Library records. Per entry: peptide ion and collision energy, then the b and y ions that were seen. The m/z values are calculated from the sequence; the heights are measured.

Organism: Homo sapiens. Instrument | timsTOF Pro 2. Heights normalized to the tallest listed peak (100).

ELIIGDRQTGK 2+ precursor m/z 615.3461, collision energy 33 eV
204.134(33) <y2>; 243.134(10) <b2>; 305.182(21) <y3>;
356.218(64) <b3>; 433.241(22) <y4>; 469.302(46) <b4>;
589.342(58) <y5>; 641.350(10) <b6>; 704.369(22) <y6>;
761.390(100) <y7>; 797.452(23) <b7>; 874.474(34) <y8>;
925.510(55) <b8>; 987.558(56) <y9>; 1083.579(10) <b10>

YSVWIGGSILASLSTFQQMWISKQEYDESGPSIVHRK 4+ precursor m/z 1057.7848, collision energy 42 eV
350.171(61) <b3>; 440.273(49) <y3>; 447.269(93) <y8^2>;
490.785(34) <y9^2>; 536.250(100) <b4>; 539.341(33) <y4>;
555.307(71) <y10^2>; 612.820(28) <y11^2>; 649.334(100) <b5>;
694.352(46) <y12^2>; 706.356(13) <b6>; 763.377(13) <b7>;
836.510(12) <y7>; 893.532(26) <y8>; 963.493(61) <b9>;
980.564(56) <y9>; 987.008(13) <y17^2>; 1076.578(29) <b10>;
1109.606(26) <y10>; 1347.161(70) <y22^2>; 1356.696(26) <b24^2>;
1387.696(28) <y12>; 1397.684(16) <y23^2>; 1441.201(26) <y24^2>;
1497.743(12) <y25^2>; 1541.259(34) <y26^2>; 1576.777(40) <y27^2>

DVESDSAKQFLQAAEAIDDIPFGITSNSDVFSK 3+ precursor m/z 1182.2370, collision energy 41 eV
381.213(65) <y3>; 480.282(8) <y4>; 546.204(60) <b5>;
595.309(35) <y5>; 674.823(21) <b12^2>; 682.341(18) <y6>;
699.849(96) <y13^2>; 704.273(36) <b7>; 745.860(42) <b14^2>;
756.391(18) <y14^2>; 796.384(22) <y7>; 810.381(46) <b15^2>;
832.368(9) <b8>; 845.900(32) <b16^2>; 871.418(36) <y16^2>;
883.416(43) <y8>; 902.442(40) <b17^2>; 927.960(38) <y17^2>;
963.478(18) <y18^2>; 984.463(17) <y9>; 1017.469(44) <b19^2>;
1074.011(100) <b20^2>; 1097.547(20) <y10>; 1107.495(18) <b10>;
1154.569(10) <y11>; 1220.579(10) <b11>; 1281.124(19) <b24^2>;
1293.142(18) <y24^2>; 1301.637(21) <y12>; 1348.638(9) <b12>;
1398.690(83) <y13>; 1419.675(8) <b13>; 1511.774(8) <y14>;
1582.749(39) <b30^2>; 1626.801(20) <y15>; 1656.283(21) <b31^2>

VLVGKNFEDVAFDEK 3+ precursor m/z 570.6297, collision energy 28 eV
391.182(14) <y3>; 538.251(39) <y4>; 609.288(100) <y5>;
699.830(74) <y12^2>; 708.356(36) <y6>; 749.365(31) <y13^2>;
805.907(69) <y14^2>; 823.383(41) <y7>; 952.426(50) <y8>;
1002.525(37) <b9>; 1099.494(54) <y9>; 1213.537(31) <y10>

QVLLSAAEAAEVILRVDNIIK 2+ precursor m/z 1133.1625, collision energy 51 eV
341.218(74) <b3>; 373.281(87) <y3>; 454.302(100) <b4>;
487.324(16) <y4>; 612.372(36) <b6>; 683.409(20) <b7>;
701.419(16) <y6>; 812.451(57) <b8>; 883.488(16) <b9>;
954.525(16) <b10>; 970.604(32) <y8>; 1083.688(17) <y9>;
1295.721(38) <b13>; 1382.837(30) <y12>; 1453.874(20) <y13>

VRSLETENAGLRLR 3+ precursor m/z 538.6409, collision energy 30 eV
256.177(13) <b2>; 288.203(100) <y2>; 343.209(40) <b3>;
343.227(28) <y6^2>; 400.248(93) <y7^2>; 408.217(29) <b7^2>;
444.304(11) <y3>; 456.293(19) <b4>; 464.770(11) <y8^2>;
515.294(22) <y9^2>; 557.388(19) <y4>; 579.815(22) <y10^2>;
585.336(68) <b5>; 614.410(61) <y5>; 636.357(26) <y11^2>;
663.860(17) <b12^2>; 679.873(33) <y12^2>; 686.383(36) <b6>;
720.402(5) <b13^2>; 799.490(5) <y7>; 815.426(22) <b7>;
929.469(20) <b8>; 1029.580(18) <y9>; 1057.527(6) <b10>

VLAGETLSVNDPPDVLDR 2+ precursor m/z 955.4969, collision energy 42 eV
213.160(29) <b2>; 284.197(32) <b3>; 290.146(17) <y2>;
403.230(37) <y3>; 470.261(40) <b5>; 502.298(26) <y4>;
571.309(32) <b6>; 617.325(6) <y5>; 684.393(67) <b7>;
714.378(24) <y6>; 771.425(30) <b8>; 811.431(100) <y7>;
870.493(25) <b9>; 926.458(42) <y8>; 984.536(19) <b10>;
1040.501(66) <y9>; 1099.563(25) <b11>; 1139.569(37) <y10>;
1196.616(12) <b12>; 1226.601(50) <y11>; 1293.668(23) <b13>;
1339.685(22) <y12>; 1440.733(11) <y13>; 1507.764(14) <b15>;
1569.776(5) <y14>; 1620.848(6) <b16>; 1626.797(19) <y15>